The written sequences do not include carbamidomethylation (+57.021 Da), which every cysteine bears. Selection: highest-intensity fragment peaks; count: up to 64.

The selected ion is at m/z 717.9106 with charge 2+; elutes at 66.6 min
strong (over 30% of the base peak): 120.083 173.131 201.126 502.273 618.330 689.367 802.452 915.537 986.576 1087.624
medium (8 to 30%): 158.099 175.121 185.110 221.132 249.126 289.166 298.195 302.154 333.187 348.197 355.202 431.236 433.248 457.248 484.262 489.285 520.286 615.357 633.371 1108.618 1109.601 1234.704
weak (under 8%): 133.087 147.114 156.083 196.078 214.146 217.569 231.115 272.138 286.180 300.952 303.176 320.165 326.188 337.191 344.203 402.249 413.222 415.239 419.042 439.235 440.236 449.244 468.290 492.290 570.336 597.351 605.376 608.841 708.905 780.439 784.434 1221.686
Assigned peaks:
175.121 y1
289.166 y2
402.249 y3
489.285 y4
618.330 y5
689.367 y6
802.452 y7
915.537 y8
986.576 y9
1087.624 y10
1234.704 y11
201.126 b2
348.197 b3
449.244 b4
520.286 b5
633.371 b6
272.138 y2-NH3
608.841 y11-H2O^2
431.236 b4-H2O
502.273 b5-H2O
615.357 b6-H2O
173.131 a2
492.290 a5
605.376 a6
708.905 precursor-H2O^2
221.132 int(FT-CO)
231.115 int(FT-H2O)
249.126 int(FT)
286.180 int(TAL)
302.154 int(FTA-H2O)
320.165 int(FTA)
433.248 int(LFTA)
120.083 imm. F
Best match: SLFTALIAESLNR
Confidence in the match: 0.99
Alternative assignments: none close
Chemical formula: C64H107N17O20 | Error: +13.1 ppm | Backbone bonds with an ion: 11 of 12 | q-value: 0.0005 | Protein match: Transcription-repair-coupling factor (mfd, A0A2X0SDE7) | Position in protein: 40-52 | Protein's organism: Brochothrix thermosphacta

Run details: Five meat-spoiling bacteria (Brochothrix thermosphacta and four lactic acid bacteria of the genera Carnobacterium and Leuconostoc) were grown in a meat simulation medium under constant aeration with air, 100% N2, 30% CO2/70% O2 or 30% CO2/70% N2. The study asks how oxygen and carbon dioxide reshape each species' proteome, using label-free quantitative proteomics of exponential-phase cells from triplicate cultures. Sample details: material: bacterial cells; medium: meat simulation medium; time: exponential growth phase. The protein sample was treated with trypsin for digestion. Acquisition details: instrument Q Exactive HF-X, fragmentation HCD.